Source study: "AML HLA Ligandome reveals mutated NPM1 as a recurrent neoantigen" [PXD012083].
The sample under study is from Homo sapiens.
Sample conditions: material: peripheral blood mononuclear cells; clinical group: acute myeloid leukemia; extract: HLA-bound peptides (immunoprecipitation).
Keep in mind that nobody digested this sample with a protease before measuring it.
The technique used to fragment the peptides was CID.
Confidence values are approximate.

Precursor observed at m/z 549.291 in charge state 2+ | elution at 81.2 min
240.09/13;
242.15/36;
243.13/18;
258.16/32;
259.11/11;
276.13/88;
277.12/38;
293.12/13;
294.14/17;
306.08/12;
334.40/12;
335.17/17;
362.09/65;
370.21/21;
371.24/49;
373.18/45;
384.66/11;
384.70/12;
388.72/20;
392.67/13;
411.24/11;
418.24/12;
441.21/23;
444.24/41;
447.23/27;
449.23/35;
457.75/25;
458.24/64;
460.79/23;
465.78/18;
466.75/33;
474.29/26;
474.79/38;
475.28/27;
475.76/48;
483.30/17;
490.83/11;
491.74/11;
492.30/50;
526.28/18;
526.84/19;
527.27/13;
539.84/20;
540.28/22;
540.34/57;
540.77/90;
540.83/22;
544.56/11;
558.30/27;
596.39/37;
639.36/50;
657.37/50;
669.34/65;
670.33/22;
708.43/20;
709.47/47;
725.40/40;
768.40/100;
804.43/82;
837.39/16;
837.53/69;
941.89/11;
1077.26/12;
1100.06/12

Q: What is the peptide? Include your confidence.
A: RTDGKVFQF
Confidence: very high, 99%

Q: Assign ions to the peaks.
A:
258.16  b2
276.13  y2-H2O
277.12  y2-NH3
294.14  y2
373.18  b3
441.21  y3
457.75  b8-H2O++
458.24  b8-NH3++
466.75  b8++
540.28  y4
540.77  prec-NH3++
558.30  b5
639.36  b6-H2O
657.37  b6
725.40  y6
804.43  b7

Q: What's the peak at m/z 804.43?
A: Ion b7 is the peak at m/z 804.43: the first 7 residues (RTDGKVF), charge 1+.

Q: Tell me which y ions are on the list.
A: y2, y3, y4 and y6.

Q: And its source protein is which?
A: Large ribosomal subunit protein eL24 (RPL24, P83731), residues 23 to 31.